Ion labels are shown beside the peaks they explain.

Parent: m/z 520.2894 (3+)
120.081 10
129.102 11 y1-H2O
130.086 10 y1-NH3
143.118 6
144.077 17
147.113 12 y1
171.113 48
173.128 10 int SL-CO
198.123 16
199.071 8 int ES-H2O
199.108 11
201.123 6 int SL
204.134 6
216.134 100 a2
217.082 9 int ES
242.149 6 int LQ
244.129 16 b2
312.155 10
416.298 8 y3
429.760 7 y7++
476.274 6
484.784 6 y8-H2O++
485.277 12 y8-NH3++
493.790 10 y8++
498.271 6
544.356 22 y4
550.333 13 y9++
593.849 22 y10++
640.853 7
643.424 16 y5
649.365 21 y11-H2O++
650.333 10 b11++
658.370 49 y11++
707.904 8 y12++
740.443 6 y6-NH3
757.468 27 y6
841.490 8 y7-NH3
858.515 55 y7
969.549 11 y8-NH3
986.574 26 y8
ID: [+57.0215]-SVESLQTNVQRLK
Posterior probability: 0.80
Observed mass: 1557.846 Da

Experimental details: The sample is from Trichoplusia ni. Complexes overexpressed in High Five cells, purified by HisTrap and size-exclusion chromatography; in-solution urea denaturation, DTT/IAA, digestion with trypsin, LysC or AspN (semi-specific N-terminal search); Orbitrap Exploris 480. Conditions of this sample: strain: High Five cells; material: purified recombinant human UBR4/KCMF1/CALM1 complex with copurified insect proteins; extract: HisTrap affinity and size-exclusion purification. Proteins were subjected to digestion with trypsin. Spectra from Orbitrap Exploris 480, fragmentation method HCD.